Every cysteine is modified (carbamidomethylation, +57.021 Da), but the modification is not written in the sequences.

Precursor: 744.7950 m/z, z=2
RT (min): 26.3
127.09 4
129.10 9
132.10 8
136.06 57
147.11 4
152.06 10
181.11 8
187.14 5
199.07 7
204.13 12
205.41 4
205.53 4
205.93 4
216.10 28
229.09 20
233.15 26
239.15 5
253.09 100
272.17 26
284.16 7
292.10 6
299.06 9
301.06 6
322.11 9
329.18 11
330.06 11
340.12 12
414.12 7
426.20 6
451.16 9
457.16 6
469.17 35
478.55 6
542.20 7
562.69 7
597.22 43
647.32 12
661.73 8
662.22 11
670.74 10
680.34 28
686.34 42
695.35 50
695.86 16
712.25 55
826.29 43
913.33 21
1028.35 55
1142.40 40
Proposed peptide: HDSEQDNSDNNTI (99%)
Modifications: none | Elemental formula: C56H85N19O29 | Calculated monoisotopic mass: 1487.5761 Da | Precursor mass error: -0.4 ppm | Intensity explained: 58% | Backbone bonds with an ion: 11 of 12 | Protein: RNA-binding protein FUS (FUS, P35637) | Residues: 275-287 | Precursor neutral mass: 1487.575 Da | Termini: one end was not made by the enzyme | Residues whose order the peaks leave open: H1-D2
Peak identities: y1 132.10 | y2 233.15 | b2 253.09 | b3 340.12 | b4 469.17 | b5 597.22 | b6 712.25 | b7 826.29 | b8 913.33 | b8(2+) 457.16 | b9 1028.35 | b10 1142.40 | y3-18 329.18 | b3-18 322.11 | b4-18 451.16 | b10-18(2+) 562.69 | b12-17(2+) 670.74 | internal NT 216.10 | internal NN 229.09

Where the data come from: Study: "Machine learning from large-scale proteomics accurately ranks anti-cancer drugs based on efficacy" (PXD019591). The sample comes from Homo sapiens. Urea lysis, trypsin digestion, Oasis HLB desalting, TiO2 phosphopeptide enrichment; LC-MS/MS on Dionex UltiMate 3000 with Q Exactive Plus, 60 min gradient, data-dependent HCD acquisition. Sample conditions: material: cancer cell line. Proteins were cut into peptides with trypsin. Data were collected on Q Exactive Plus.